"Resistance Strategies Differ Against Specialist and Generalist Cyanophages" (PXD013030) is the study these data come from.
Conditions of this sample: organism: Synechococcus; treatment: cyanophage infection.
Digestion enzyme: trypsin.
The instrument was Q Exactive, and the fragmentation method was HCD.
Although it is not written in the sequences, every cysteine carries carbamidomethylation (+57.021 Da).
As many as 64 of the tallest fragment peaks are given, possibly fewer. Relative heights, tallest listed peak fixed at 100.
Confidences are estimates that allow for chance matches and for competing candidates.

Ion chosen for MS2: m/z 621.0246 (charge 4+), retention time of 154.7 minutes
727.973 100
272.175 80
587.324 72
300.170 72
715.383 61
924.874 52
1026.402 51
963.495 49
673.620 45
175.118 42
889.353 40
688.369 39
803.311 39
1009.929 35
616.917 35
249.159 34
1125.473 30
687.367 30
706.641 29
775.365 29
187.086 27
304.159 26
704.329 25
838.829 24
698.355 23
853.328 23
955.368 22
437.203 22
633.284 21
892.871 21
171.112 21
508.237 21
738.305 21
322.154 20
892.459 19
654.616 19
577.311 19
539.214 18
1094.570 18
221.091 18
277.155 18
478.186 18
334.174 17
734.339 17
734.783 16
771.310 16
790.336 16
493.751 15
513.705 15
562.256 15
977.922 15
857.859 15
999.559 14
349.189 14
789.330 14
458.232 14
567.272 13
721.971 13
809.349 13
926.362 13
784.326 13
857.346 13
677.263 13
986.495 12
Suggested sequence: IWYGIATAHDFESHDGM[Oxidation]TEER
Confidence: high
Chemical formula: C108H153N29O37S
Intensity explained: 47%
Bond coverage: 14 of 20
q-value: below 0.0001
Measured neutral mass: 2480.069 Da
Residues the ladder does not order: I1-W2, F11-E12, S13-H14, G16-E19
Fragment assignments:
727.973,y19³⁺
272.175,a2
300.170,b2
924.874,y16²⁺
673.620,y18³⁺
175.118,y1
889.353,y15²⁺
803.311,y13²⁺
1009.929,y18²⁺
616.917,y16³⁺
304.159,y2
838.829,y14²⁺
853.328,y7
892.871,y16-CH4SO²⁺
171.112,internal GI
738.305,y6
654.616,y17³⁺
539.214,y9²⁺
221.091,internal YG
334.174,internal YGI
734.783,y12²⁺
771.310,y13-CH4SO²⁺
977.922,y18-CH4SO²⁺
789.330,y7-CH4SO
677.263,y11²⁺